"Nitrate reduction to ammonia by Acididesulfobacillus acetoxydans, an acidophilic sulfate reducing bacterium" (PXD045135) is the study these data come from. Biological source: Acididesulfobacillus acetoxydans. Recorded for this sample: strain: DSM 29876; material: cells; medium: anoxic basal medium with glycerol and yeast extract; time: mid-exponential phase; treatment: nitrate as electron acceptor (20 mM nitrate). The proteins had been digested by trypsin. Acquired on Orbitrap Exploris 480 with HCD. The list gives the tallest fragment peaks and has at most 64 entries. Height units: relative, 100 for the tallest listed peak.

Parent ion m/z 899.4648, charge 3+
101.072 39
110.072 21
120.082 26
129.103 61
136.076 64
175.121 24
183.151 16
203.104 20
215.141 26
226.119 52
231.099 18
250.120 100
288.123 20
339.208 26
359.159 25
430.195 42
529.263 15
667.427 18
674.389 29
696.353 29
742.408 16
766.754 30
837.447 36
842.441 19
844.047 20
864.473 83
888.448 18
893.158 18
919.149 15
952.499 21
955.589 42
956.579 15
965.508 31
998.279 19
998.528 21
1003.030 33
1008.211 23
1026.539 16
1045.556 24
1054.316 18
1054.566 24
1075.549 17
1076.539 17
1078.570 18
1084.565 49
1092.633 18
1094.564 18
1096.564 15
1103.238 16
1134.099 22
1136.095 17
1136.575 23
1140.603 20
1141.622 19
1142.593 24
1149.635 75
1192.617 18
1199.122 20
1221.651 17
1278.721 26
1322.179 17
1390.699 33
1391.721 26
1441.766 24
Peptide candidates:
- TEQAVYTFDSIYGEHPALLDVLSK (90%)
Mods: none
Elemental formula: C123H186N28O40
Theoretical neutral mass: 2695.3381 Da
Share of listed intensity explained: 35%
Backbone bonds with an ion: 10 of 23
Source protein: Arginine utilization regulatory protein RocR (DEACI_2444, A0A8S0Y381)
Location: 144-167
Protein's organism: Acididesulfobacillus acetoxydans
Precursor neutral mass: 2695.373 Da
Residues the ladder does not order: T1-E2, F8-I11, G13-E14, P16-K24
Peak assignments: 136.076 = immonium Y; 129.103 = y1-H2O; 1084.565 = y19 2+; 430.195 = b4; 955.589 = y9; 101.072 = immonium Q; 1003.030 = y18 2+; 215.141 = y4-NH3 2+; 120.082 = immonium F; 1278.721 = y12; 359.159 = b3; 1441.766 = y13; 1134.099 = y20 2+; 110.072 = immonium H; 952.499 = y17 2+; 203.104 = a2; 231.099 = b2; 1092.633 = y10; 1075.549 = y19-H2O 2+; 529.263 = b5
Apparently also in the isolation window: NYPQIYEKFTALGPLLEKNPLGAHGISFPAQEQYEELKR, charge 5, m/z 898.68; its peaks: 175.121 = y1; 674.389 = y5; 837.447 = y6; 965.508 = y7; 1390.699 = y11